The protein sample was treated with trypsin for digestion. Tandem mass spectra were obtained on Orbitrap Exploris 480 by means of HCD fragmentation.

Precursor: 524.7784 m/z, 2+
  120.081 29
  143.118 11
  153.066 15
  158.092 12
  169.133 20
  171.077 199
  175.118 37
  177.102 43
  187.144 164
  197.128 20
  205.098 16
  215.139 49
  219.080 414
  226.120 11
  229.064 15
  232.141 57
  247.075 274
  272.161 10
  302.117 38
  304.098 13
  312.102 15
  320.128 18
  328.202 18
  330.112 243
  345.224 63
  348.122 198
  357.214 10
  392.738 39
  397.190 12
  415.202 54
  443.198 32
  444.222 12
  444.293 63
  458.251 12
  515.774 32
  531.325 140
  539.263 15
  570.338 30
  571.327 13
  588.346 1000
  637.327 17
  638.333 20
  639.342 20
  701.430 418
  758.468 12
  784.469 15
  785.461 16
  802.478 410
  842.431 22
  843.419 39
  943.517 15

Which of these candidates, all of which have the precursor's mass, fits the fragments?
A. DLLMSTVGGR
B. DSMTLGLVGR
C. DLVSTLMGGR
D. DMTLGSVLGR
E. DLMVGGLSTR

Option D.

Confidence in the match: 0.99
What each peak is:
| m/z | ion |
|---|---|
| 158.092 | y1-NH3 |
| 175.118 | y1 |
| 187.144 | internal TL-CO |
| 197.128 | internal TL-H2O |
| 215.139 | internal TL |
| 219.080 | a2 |
| 229.064 | b2-H2O |
| 232.141 | y2 |
| 247.075 | b2 |
| 272.161 | internal TLG |
| 320.128 | a3 |
| 328.202 | y3-NH3 |
| 330.112 | b3-H2O |
| 345.224 | y3 |
| 348.122 | b3 |
| 357.214 | internal LGSV |
| 392.738 | y8-H2O^2+ |
| 443.198 | b4-H2O |
| 444.293 | y4 |
| 515.774 | precursor-H2O^2+ |
| 531.325 | y5 |
| 570.338 | y6-H2O |
| 588.346 | y6 |
| 701.430 | y7 |
| 784.469 | y8-H2O |
| 802.478 | y8 |